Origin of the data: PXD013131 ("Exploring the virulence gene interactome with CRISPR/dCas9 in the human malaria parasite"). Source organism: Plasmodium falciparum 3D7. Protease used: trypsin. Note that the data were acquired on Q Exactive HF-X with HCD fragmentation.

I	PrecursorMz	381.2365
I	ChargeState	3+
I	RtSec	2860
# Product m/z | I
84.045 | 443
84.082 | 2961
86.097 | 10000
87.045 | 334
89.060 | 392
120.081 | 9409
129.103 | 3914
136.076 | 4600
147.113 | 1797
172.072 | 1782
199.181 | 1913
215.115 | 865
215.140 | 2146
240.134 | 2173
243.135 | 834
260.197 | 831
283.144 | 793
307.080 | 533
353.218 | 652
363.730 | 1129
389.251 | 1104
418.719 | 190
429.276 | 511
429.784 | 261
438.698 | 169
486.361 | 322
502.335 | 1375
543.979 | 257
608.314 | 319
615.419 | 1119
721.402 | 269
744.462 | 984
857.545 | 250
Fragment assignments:
  147.113 y1 +K
  389.251 y3 +NK
  502.335 y4 +I
  615.419 y5 +I
  744.462 y6 +E
  857.545 y7 +L
  429.276 y7++
  172.072 b2 +GN
  129.103 y1-H2O
  363.730 y6-H2O++
  84.045 imm E-H2O
  84.082 imm K-NH3
  86.097 imm L/I
Likeliest peptide: GNILEIINKK
Assignment confidence: near certain, 99%
Other candidates: -
PTMs: none
Formula: C51H92N14O15
Calculated mass: 1140.6867 Da
Precursor error: +0.9 ppm
Matched intensity: 50%
Backbone bonds with an ion: 7 of 9
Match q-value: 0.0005
Stretches of unproven order: G1-N2, N8-K9